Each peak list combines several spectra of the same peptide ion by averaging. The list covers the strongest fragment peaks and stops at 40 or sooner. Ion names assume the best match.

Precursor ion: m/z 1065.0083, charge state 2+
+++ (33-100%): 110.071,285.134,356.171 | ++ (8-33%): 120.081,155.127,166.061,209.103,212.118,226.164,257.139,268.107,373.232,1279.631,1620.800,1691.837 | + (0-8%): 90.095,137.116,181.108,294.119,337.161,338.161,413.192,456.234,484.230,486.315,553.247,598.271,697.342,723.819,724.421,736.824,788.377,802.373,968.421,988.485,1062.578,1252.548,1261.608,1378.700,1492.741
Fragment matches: 285.13 = b2 +FH, 356.17 = b3 +A, 413.19 = b4 +G, 484.23 = b5 +A, 598.27 = b6 +N, 697.34 = b7 +V, 338.16 = b3-H2O, 257.14 = a2, 456.23 = a5, 181.11 = int HA-CO, 209.10 = int HA, 337.16 = int HAGA, 110.07 = H immonium, 120.08 = F immonium
Sequences that fit:
  FHAGANVGC(+57.02)GR(+57.02)DH(+57.02)T(+57.02)LFAK [likely, 70%]
  FHAGANVGC(+57.02)GR(+57.02)D(+57.02)HT(+57.02)LFAK [long shot, 15%]
Too few site-determining ions to place the modification firmly.

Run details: Source species: Escherichia coli. Fragmentation by HCD.